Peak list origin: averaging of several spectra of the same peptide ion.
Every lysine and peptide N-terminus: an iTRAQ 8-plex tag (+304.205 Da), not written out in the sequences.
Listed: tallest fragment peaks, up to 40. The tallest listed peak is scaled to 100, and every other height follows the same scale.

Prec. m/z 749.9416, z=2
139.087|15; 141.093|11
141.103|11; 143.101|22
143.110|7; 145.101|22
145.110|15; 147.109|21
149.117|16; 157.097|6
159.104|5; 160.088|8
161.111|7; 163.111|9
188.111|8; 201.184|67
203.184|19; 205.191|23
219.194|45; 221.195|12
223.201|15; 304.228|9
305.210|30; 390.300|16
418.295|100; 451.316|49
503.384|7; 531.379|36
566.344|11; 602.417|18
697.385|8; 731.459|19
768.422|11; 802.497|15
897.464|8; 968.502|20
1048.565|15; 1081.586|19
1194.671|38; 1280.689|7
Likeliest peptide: LIAEAMDK [almost certain]
PTMs: only the fixed ones | Chemical formula: C52[13C]14H115N15[15N]2O19S | Calculated monoisotopic mass: 1497.8686 Da | Backbone bonds with an ion: 7 of 7 | From protein: Chaperonin GroEL (groEL, P0A6F5)
Identified fragments:
139.087|15 (?); 141.093|11 (?)
141.103|11 (?); 143.101|22 (?)
143.110|7 (?); 145.101|22 (?)
145.110|15 (?); 147.109|21 (?)
149.117|16 (?); 157.097|6 (?)
159.104|5 (?); 160.088|8 (?)
161.111|7 (?); 163.111|9 (?)
188.111|8 (?); 201.184|67 (?)
203.184|19 (?); 205.191|23 (?)
219.194|45 (?); 221.195|12 (?)
223.201|15 (?); 304.228|9 (?)
305.210|30 (tag ion); 390.300|16 (a1)
418.295|100 (b1); 451.316|49 (y1)
503.384|7 (a2); 531.379|36 (b2)
566.344|11 (y2); 602.417|18 (b3)
697.385|8 (y3); 731.459|19 (b4)
768.422|11 (y4); 802.497|15 (b5)
897.464|8 (y5); 968.502|20 (y6)
1048.565|15 (b7); 1081.586|19 (y7)
1194.671|38 (?); 1280.689|7 (?)

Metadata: The sample comes from Escherichia coli. Fragmentation | HCD.